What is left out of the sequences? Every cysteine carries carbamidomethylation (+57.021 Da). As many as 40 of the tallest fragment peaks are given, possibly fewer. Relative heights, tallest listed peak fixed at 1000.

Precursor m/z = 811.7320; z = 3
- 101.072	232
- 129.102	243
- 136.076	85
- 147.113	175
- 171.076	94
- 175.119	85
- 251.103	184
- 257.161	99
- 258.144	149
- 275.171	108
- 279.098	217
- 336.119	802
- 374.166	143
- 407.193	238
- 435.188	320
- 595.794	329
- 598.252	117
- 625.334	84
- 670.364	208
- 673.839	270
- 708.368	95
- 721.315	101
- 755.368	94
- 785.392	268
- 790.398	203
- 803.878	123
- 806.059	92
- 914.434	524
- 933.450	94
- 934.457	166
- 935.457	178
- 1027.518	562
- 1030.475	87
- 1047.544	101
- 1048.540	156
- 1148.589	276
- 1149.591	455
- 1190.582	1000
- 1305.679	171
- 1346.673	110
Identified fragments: y1 147.113, y2 275.171, y12++ 625.334, b6 721.315, b19++ 1030.475, y1-H2O 129.102, y2-H2O 257.161, y2-NH3 258.144, precursor-CH4SO+++ 790.398, precursor-NH3+++ 806.059, Q immonium 101.072, Y immonium 136.076
Best candidate: (pyro)-QTLEEHYGDKPVGM(ox)GGTFIVQK (low, 60%); else none of these (low, 40%)
Measured neutral mass: 2432.174 Da

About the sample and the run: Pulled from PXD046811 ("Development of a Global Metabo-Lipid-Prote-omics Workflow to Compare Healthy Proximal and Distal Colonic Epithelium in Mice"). Biological source: Mus musculus. The protease here was trypsin. Mass spectrometer Q Exactive HF-X, fragmentation HCD.